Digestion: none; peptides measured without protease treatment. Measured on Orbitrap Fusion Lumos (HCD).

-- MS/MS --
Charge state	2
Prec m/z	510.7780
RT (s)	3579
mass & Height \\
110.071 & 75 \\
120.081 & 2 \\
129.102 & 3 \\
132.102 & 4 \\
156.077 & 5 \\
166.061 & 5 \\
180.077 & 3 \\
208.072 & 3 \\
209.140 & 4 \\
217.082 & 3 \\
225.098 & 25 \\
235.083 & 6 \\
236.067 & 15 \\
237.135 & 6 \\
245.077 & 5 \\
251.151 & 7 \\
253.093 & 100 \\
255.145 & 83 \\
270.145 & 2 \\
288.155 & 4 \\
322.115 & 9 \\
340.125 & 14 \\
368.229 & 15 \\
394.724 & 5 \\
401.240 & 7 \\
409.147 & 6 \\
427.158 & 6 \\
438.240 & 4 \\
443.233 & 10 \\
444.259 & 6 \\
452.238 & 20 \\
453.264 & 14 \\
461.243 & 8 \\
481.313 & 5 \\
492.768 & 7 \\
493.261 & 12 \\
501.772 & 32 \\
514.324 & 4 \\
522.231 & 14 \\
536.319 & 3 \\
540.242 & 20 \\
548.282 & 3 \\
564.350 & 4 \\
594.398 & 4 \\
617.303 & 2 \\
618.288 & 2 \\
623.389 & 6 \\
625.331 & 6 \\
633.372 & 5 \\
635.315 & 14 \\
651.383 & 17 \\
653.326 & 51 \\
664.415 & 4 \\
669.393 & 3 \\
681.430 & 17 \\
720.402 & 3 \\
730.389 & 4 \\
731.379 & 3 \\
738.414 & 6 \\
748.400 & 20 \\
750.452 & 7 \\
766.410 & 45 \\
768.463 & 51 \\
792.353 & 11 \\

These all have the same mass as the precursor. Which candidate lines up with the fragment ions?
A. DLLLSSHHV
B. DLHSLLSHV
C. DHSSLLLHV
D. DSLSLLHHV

C, i.e. DHSSLLLHV. b and y ions with a match: 4 for A, 4 for B, 14 for C and 4 for D.

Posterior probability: 0.99
Ions assigned:
253.09	b2
255.15	y2
110.07	Imm-H
768.46	y7
653.33	b6
766.41	b7
501.77	parent-H2O 2+
225.10	a2
452.24	b8 2+
748.40	b7-H2O
540.24	b5
681.43	y6
368.23	y3
340.13	b3
522.23	b5-H2O
453.26	y8 2+
635.32	b6-H2O
443.23	b8-H2O 2+
322.12	b3-H2O
750.45	y7-H2O
401.24	int SSLL
251.15	int LH
738.41	a7
237.14	y2-H2O
409.15	b4-H2O
235.08	b2-H2O
625.33	a6
427.16	b4
444.26	y8-H2O 2+
481.31	y4
594.40	y5
288.16	int SSL
270.15	int SSL-H2O